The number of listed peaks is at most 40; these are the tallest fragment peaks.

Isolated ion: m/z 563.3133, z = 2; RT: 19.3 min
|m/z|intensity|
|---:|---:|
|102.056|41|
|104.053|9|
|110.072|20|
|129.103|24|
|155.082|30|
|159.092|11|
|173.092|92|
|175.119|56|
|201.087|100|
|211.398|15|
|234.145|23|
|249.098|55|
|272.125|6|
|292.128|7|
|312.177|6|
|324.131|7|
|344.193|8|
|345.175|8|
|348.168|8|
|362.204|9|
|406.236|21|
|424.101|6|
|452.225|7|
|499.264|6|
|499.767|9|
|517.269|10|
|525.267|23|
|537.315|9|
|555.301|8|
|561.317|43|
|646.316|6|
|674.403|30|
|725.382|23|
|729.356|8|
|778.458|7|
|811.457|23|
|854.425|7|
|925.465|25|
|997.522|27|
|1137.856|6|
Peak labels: 102.056 is imm E, 110.072 is imm H, 175.119 is y1, 324.131 is internal-GEH, 406.236 is y6++, 452.225 is b4, 499.264 is y8++, 561.317 is y4, 674.403 is y5, 811.457 is y6, 997.522 is y8
Sequence: KGEHIC[+57.0215]LIR
Estimated probability: 0.99
Modifications: carbamidomethylation on C6
Calculated mass: 1124.6124 Da
Precursor error: -0.4 ppm
Intensity explained: 34%
Backbone bonds with an ion: 5 of 8
Measured neutral mass: 1124.612 Da
Stretches of unproven order: G2-E3, C6-I8
Apparently also in the isolation window: AEAESLYQSK, charge 2, m/z 563.27; its peaks: 201.087 is b2, 234.145 is y2, 272.125 is b3, 362.204 is y3, 525.267 is y4, 725.382 is y6, 854.425 is y7, 925.465 is y8

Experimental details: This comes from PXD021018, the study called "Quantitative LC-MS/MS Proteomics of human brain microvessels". The sample under study is from Homo sapiens. Sample conditions: material: brain microvessels; extract: tryptic peptides (FASP). Proteins were digested with trypsin. The measurements used Q Exactive HF as the mass spectrometer and HCD for fragmentation.